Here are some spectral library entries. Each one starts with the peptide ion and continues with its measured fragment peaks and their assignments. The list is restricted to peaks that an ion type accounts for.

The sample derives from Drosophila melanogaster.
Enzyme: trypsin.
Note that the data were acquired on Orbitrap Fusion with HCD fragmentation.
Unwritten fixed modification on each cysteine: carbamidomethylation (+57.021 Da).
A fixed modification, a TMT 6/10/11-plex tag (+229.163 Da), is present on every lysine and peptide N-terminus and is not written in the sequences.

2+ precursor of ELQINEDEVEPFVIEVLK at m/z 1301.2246
230.170 [71] "whole tag"
243.134 [12] "int IE"
245.128 [20] "int PF"
331.218 [18] "a1"
344.197 [21] "int PFV"
359.213 [38] "b1"
376.275 [46] "y1"
444.303 [15] "a2"
472.296 [35] "b2"
488.162 [10] "int NEDE"
489.361 [42] "y2"
572.362 [19] "a3"
586.321 [20] "int PFVIE"
588.428 [24] "y3"
600.354 [100] "b3"
713.440 [42] "b4"
717.472 [23] "y4"
827.484 [17] "b5"
830.555 [16] "y5"
1071.552 [48] "b7"
1173.743 [40] "y8"
1200.593 [44] "b8"
1428.701 [46] "b10"
1888.997 [13] "y14"
Certainty: secure